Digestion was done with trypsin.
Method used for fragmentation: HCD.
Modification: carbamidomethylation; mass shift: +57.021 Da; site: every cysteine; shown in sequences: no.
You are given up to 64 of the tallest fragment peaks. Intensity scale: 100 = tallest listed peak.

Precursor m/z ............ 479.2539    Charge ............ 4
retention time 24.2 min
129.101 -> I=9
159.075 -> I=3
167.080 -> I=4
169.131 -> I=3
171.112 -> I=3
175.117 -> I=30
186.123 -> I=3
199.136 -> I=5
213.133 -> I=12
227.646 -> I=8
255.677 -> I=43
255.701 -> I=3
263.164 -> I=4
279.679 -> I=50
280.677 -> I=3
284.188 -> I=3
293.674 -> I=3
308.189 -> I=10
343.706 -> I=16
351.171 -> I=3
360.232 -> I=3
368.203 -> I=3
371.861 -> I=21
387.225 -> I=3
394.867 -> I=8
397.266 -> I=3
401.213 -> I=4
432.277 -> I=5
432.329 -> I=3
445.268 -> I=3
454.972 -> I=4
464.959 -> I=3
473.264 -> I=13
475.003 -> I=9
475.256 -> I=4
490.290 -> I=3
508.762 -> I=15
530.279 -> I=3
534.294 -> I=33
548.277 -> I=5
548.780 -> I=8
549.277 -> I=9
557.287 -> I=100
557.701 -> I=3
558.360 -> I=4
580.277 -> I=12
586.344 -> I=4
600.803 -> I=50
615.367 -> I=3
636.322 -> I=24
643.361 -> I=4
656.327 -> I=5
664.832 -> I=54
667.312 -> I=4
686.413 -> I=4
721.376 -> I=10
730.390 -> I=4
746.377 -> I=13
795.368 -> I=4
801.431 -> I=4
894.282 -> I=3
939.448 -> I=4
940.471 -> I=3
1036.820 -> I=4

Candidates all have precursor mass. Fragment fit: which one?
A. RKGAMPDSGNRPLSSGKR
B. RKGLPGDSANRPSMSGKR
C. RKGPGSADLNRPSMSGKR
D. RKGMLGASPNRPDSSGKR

Answer: D, RKGMLGASPNRPDSSGKR. b and y ions matched to peaks: 3 for A, 2 for B, 2 for C and 16 for D.

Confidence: confident, 99%
Annotation: int AS = 159.08 | int LG = 171.11 | y1 = 175.12 | int KG = 186.12 | b5(2+) = 293.67 | y3 = 360.23 | int PNR = 368.20 | y10(3+) = 371.86 | a4 = 445.27 | b4 = 473.26 | p-NH3(4+) = 475.00 | p-NH3(4+) isotope = 475.26 | y9(2+) = 508.76 | y5 = 534.29 | y10-H2O(2+) = 548.28 | y10-NH3(2+) = 548.78 | y10-NH3(2+) isotope = 549.28 | y10(2+) = 557.29 | int PNRPD = 580.28 | b5 = 586.34 | y11(2+) = 600.80 | a6 = 615.37 | y12(2+) = 636.32 | b6 = 643.36 | y13-NH3(2+) = 656.33 | y13(2+) = 664.83 | int PNRPDS = 667.31 | y14(2+) = 721.38 | y7 = 746.38 | b8 = 801.43